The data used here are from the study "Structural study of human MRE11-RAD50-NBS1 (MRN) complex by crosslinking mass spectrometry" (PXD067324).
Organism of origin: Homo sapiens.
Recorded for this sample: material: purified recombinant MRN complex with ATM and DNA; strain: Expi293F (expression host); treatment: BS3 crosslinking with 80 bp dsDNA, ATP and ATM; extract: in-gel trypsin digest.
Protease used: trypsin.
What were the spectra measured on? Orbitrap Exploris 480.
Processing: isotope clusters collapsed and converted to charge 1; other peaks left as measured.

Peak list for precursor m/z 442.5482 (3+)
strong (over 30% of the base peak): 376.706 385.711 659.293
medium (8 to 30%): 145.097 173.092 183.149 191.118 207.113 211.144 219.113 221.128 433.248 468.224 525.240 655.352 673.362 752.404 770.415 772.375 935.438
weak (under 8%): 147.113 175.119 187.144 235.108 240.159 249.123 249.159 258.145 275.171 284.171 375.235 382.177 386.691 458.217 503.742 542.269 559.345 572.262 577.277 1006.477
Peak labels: 147.113 (y1 +K), 284.171 (y2 +H), 458.217 (y3 +C[Propionamide]), 572.262 (y4 +N), 659.293 (y5 +S), 772.375 (y6 +I), 386.691 (y6++), 935.438 (y7 +Y), 468.224 (y7++), 1006.477 (y8 +A), 503.742 (y8++), 577.277 (y9++ +F), 173.092 (b2 +AT), 145.097 (a2), 382.177 (int. FAY)
Match: ATFAYISNC[Propionamide]HK (0.90)
Mods: propionamide on C9
Elemental formula: C59H88N16O17S
Theoretical neutral mass: 1324.6234 Da
Mass error: -0.5 ppm
Explained intensity: 29%
Source protein: Serine-protein kinase ATM (ATM, Q13315)
Protein positions: 1388-1398
Order taken from the database: A1-T2